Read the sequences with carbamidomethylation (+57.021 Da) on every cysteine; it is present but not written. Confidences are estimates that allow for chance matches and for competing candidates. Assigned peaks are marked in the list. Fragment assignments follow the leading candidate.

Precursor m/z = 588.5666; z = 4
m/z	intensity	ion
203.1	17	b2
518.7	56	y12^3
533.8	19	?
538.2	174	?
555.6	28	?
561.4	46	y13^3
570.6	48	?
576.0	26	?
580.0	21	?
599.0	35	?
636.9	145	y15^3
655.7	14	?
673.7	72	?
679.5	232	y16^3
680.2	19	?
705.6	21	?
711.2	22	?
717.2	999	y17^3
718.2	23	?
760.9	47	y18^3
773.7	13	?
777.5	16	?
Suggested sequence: AMLQLLQDKDTYSWLLKER (confidence 99%)
Modified residues: none | Formula: C106H171N27O31S | Theoretical neutral mass: 2350.2355 Da | Protein: Interferon-induced GTP-binding protein Mx1 (MX1, P20591) | Protein's organism: Homo sapiens | Neutral mass: 2350.237 Da | Order not shown by the fragments: D8-R19

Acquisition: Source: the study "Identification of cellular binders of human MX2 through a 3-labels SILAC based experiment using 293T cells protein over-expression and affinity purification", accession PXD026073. Sampled organism(s): Homo sapiens. The sample: strain: 293T; material: cell lysate; extract: streptavidin affinity purification. Peptides were generated by digestion with trypsin. MS instrument: LTQ Orbitrap Velos. Low-resolution MS/MS; allow 0.5 m/z on fragment masses.